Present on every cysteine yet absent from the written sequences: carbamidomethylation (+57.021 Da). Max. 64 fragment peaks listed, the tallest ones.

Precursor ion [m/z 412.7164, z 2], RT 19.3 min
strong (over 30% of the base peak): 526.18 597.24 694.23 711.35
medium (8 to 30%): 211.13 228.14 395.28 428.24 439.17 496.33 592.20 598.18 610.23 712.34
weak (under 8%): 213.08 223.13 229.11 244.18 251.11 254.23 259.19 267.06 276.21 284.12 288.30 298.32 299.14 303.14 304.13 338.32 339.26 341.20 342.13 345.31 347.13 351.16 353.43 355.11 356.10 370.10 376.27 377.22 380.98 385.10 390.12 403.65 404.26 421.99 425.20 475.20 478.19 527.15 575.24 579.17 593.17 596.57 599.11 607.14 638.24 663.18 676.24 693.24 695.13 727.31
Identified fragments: 276.21: y2, 439.17: y3, 526.18: y4, 597.24: y5, 711.35: y6, 228.14: b2, 299.14: b3, 211.13: b2-NH3, 527.15: y4 iso1, 598.18: y5 iso1, 712.34: y6 iso1
Top candidate: INASYRT
Conf.: 99%
Lower-ranked matches: none in contention
Calculated mass: 823.4188 Da
Mass error: -0.7 ppm
Intensity explained: 54%
Cleavages seen: 5 of 6
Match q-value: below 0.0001
Precursor neutral mass: 823.418 Da

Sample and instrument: Organism of origin: Bacillus subtilis subsp. subtilis NCIB 3610 = ATCC 6051 = DSM 10. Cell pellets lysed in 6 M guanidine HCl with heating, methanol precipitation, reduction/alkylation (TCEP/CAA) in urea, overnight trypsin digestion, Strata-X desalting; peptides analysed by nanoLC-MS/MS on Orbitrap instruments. Conditions of this sample: strain: NCIB 3610; material: pellicle biofilm cells; time: 28 h. Enzymatic digestion was performed using trypsin. How were the ions fragmented? By HCD. Low-resolution MS/MS; allow 0.5 m/z on fragment masses.